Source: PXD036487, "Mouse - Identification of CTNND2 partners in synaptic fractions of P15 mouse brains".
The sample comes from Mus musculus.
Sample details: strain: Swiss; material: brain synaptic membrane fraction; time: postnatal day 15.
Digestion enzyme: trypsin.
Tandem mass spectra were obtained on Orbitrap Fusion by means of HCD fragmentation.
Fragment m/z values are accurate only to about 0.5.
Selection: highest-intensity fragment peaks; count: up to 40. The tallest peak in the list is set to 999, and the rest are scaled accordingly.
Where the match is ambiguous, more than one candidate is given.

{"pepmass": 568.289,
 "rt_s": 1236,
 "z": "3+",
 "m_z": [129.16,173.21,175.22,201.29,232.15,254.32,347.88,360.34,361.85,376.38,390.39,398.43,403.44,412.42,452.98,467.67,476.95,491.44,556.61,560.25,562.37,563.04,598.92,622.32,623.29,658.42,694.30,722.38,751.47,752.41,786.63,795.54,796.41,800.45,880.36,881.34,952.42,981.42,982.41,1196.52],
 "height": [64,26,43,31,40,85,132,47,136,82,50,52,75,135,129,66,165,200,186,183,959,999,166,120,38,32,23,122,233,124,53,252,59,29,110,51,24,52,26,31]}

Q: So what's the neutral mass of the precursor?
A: 1701.845 Da, calculated as (m/z − 1.00728) × 3.

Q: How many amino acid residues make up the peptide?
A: The peptide has 14 residues.

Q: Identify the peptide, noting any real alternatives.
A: LSVREHTEEDFKGR 99%

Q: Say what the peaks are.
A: 173.21 (a2), 175.22 (y1), 201.29 (b2), 232.15 (y2), 254.32 (y4^2), 360.34 (y3), 361.85 (b6^2), 376.38 (y6^2), 403.44 (b7-H2O^2), 412.42 (b7^2), 467.67 (b8-H2O^2), 476.95 (b8^2), 491.44 (y8^2 or b12^3), 560.25 (y9^2), 562.37 (precursor-H2O^3), 598.92 (b10^2), 622.32 (y5), 623.29 (y5+i), 722.38 (b6), 751.47 (y6), 752.41 (y6+i), 795.54 (y13^2), 880.36 (y7), 881.34 (y7+i), 952.42 (b8), 981.42 (y8), 982.41 (y8+i), 1196.52 (b10)

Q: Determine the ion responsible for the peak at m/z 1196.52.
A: The m/z 1196.52 peak is b10, meaning the first 10 residues (LSVREHTEED), charge 1+.

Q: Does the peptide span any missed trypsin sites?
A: Missed cleavage count: 2; located after R4 and K12.

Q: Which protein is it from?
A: Large ribosomal subunit protein mL48 (Mrpl48, Q8JZS9), residues 183 to 196.

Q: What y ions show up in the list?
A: y1, y2, y3, y4, y5, y6, y7, y8, y9 and y13.